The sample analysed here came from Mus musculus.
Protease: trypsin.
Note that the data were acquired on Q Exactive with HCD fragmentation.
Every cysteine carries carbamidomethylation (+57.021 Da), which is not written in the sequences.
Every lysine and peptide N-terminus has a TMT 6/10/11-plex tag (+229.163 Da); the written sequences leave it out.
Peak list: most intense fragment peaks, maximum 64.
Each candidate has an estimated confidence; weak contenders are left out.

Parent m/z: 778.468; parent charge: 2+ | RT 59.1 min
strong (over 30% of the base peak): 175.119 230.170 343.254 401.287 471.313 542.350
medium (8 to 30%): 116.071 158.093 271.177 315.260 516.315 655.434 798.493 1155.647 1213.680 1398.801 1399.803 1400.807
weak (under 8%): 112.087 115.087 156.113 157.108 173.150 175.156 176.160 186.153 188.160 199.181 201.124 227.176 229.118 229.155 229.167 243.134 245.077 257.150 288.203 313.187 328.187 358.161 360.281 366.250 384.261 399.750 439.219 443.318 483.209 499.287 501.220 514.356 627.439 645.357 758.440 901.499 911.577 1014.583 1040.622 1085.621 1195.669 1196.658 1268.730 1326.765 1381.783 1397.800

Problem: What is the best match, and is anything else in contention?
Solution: IQAIE(+14.02)LEDLLR - 90%

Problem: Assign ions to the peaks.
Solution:
- immonium R-NH3, 112.087
- y1-H2O, 157.108
- y1-NH3, 158.093
- y1, 175.119
- LL-CO internal, 199.181
- DL-CO internal, 201.124
- LL internal, 227.176
- DL internal, 229.118
- IE(+14.02)-CO internal, 229.155
- cleaved tag, 230.170
- LE internal, 243.134
- ED internal, 245.077
- IE(+14.02) internal, 257.150
- y2-NH3, 271.177
- y2, 288.203
- QAI internal, 313.187
- a1, 315.260
- AIE(+14.02) internal, 328.187
- b1, 343.254
- LED internal, 358.161
- y3-NH3, 384.261
- y3, 401.287
- a2, 443.318
- b2, 471.313
- y4-NH3, 499.287
- E(+14.02)LED internal, 501.220
- a3, 514.356
- y4, 516.315
- b3, 542.350
- a4, 627.439
- y5, 645.357
- b4, 655.434
- y6, 758.440
- b5, 798.493
- y7, 901.499
- b6, 911.577
- y8, 1014.583
- b7, 1040.622
- y9, 1085.621
- b8, 1155.647
- y10-H2O, 1195.669
- y10-NH3, 1196.658
- y10, 1213.680
- b9, 1268.730

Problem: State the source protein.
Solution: Biglycan (Bgn, P28653), residues 242 to 252.

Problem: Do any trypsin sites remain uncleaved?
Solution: Missed cleavages: none.

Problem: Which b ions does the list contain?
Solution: b1, b2, b3, b4, b5, b6, b7, b8 and b9.

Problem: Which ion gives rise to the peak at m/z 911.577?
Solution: Peak m/z 911.577 -> b6: the first 6 residues (IQAIEL), charge 1+.